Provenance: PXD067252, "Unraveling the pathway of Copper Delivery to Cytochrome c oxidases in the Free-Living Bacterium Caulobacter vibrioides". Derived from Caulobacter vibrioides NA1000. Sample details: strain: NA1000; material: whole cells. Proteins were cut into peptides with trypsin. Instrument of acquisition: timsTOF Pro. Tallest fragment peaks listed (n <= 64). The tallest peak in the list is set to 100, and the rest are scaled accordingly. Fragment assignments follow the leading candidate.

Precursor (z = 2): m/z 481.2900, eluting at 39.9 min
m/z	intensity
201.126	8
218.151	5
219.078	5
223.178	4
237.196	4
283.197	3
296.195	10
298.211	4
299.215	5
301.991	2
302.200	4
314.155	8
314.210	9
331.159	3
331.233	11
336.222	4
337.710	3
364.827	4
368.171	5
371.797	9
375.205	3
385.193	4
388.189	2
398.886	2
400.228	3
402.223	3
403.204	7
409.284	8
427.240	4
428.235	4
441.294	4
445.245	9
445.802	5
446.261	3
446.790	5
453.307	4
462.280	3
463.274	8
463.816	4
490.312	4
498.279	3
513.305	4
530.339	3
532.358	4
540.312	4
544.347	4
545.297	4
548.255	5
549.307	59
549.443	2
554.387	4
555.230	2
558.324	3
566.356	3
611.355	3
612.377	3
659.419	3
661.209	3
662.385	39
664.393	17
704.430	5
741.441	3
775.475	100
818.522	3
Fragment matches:
  218.151 y(2) +AK
  331.233 y(3) +L
  462.280 y(4) +M
  549.307 y(5) +S
  662.385 y(6) +L
  775.475 y(7) +L
  201.126 y(2)-NH3
  314.210 y(3)-NH3
  445.245 y(4)-NH3
  219.078 internal SM
  403.204 internal SMLA
Assignment: SVLLSMLAK, near certain, 99%
Modifications: none
Elemental formula: C43H80N10O12S
Calculated monoisotopic mass: 960.5678 Da
Mass error: -2.4 ppm
Matched intensity: 53%
Cleavages seen: 6 of 8
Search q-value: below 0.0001
Source protein: Flagellum-specific ATP synthase (fliI, B8H363)
Location: 171-179
Protein's organism: Caulobacter vibrioides